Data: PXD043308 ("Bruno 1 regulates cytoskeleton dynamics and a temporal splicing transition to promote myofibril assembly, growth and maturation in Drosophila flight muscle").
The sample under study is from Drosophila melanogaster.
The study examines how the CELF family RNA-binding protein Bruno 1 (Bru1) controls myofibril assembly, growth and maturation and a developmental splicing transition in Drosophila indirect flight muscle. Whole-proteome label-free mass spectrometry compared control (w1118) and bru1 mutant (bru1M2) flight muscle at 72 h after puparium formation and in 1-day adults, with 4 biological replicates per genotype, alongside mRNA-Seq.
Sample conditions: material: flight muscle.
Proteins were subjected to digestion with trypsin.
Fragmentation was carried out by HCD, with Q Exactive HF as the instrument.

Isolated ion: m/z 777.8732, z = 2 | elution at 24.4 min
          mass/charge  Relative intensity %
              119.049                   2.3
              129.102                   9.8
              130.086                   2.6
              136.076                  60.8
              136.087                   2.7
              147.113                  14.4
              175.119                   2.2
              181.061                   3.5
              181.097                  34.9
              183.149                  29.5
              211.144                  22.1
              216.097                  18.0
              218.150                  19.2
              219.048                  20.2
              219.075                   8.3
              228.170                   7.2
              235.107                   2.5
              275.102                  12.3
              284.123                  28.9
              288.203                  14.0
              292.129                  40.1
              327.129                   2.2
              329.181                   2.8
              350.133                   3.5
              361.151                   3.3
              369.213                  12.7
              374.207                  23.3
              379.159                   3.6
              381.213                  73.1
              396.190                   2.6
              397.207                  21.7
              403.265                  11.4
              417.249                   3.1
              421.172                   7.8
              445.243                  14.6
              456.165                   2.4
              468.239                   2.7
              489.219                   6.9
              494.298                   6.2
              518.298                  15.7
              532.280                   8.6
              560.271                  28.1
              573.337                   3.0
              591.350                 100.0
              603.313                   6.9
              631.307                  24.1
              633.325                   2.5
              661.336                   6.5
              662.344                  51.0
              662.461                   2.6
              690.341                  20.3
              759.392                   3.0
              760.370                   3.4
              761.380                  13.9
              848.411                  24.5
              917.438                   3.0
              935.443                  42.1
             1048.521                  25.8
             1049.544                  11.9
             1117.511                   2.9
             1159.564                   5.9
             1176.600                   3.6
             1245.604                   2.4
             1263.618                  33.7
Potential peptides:
1. YQSQLSSAGDDK[Carbamidomethyl]AK (high)
Backbone bonds with an ion: 12 of 13
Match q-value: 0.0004
Protein match: ATP synthase F(1) complex subunit delta, mitochondrial (ATPsyndelta, Q9W2X6)
Location: 126-139
Precursor neutral mass: 1553.732 Da
Peak assignments:
- 136.08: immonium Y
- 935.44: y9
- 292.13: b2
- 1263.62: y12
- 1048.52: y10
- 848.41: y8
- 690.34: y6
- 218.15: y2
- 216.10: SAG internal
- 518.30: y4
- 147.11: y1
- 761.38: y7
- 275.10: b2-NH3
- 403.27: y3
- 129.10: y1-H2O
- 1159.56: y11-NH3
- 379.16: b3
- 361.15: b3-H2O
- 917.44: y9-H2O
- 329.18: SQL internal
- 130.09: y1-NH3
- 633.33: y5
- 1245.60: y12-H2O